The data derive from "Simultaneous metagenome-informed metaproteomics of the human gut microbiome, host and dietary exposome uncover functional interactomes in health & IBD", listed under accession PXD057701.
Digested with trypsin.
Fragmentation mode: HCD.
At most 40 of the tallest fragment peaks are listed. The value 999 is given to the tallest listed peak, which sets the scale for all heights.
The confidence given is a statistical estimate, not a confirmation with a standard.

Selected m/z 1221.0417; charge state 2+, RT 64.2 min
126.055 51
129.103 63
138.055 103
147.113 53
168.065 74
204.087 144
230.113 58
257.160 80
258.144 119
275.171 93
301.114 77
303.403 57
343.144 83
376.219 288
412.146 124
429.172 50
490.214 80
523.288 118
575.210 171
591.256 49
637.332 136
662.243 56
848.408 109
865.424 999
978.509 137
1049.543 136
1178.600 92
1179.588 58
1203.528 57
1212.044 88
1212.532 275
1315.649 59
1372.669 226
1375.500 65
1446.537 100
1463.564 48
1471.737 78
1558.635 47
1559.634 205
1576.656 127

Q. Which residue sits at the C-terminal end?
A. Lysine, i.e. K.

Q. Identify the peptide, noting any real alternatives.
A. QGDQYSC[Carbamidomethyl]MVGHEALPMNFTQK
Estimated probability: 99%
Not ruled out: nothing close

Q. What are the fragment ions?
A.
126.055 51 ?
129.103 63 y1-H2O
138.055 103 ?
147.113 53 y1
168.065 74 ?
204.087 144 ?
230.113 58 int TQ
257.160 80 y2-H2O
258.144 119 y2-NH3
275.171 93 y2
301.114 77 b3
303.403 57 ?
343.144 83 int PMN
376.219 288 y3
412.146 124 b4-NH3
429.172 50 b4
490.214 80 int PMNF
523.288 118 y4
575.210 171 b5-NH3
591.256 49 int PMNFT
637.332 136 y5
662.243 56 b6-NH3
848.408 109 ?
865.424 999 y7
978.509 137 y8
1049.543 136 y9
1178.600 92 y10
1179.588 58 ?
1203.528 57 ?
1212.044 88 precursor-H2O(2+)
1212.532 275 precursor-NH3(2+)
1315.649 59 y11
1372.669 226 y12
1375.500 65 b12-NH3
1446.537 100 b13-NH3
1463.564 48 b13
1471.737 78 y13
1558.635 47 b14-H2O
1559.634 205 b14-NH3
1576.656 127 b14

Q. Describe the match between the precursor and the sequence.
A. Since the calculated m/z is 1221.0378, the error works out to +3.2 ppm.

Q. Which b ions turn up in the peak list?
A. b3, b4, b13 and b14.

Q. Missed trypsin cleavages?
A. Zero missed sites.